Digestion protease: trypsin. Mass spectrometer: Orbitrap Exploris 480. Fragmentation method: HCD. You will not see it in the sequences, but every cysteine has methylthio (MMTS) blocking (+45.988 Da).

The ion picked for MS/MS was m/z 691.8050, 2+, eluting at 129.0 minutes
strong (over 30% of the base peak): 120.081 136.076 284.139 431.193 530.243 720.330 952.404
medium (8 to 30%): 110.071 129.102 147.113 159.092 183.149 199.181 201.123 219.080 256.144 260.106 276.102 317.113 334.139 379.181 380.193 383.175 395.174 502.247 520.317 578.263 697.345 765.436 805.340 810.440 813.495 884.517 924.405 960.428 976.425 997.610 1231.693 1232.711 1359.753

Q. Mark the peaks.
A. y(2) = 334.139, y(3) = 431.193, y(4) = 578.263, y(8) = 960.428, b(2) = 219.080, b(3) = 276.102, b(8) = 805.340, b(9) = 952.404, a(9) = 924.405, int(PPGM) = 383.175, int(PPGMF) = 530.243, imm F = 120.081, imm W = 159.092

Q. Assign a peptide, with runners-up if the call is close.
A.
1. M(+15.99)AGFPPGMFPWE (fairly high, 90%)
2. MAGFPPGM(+15.99)FPWE (very low, 5%)
These differ only in where the modification sits.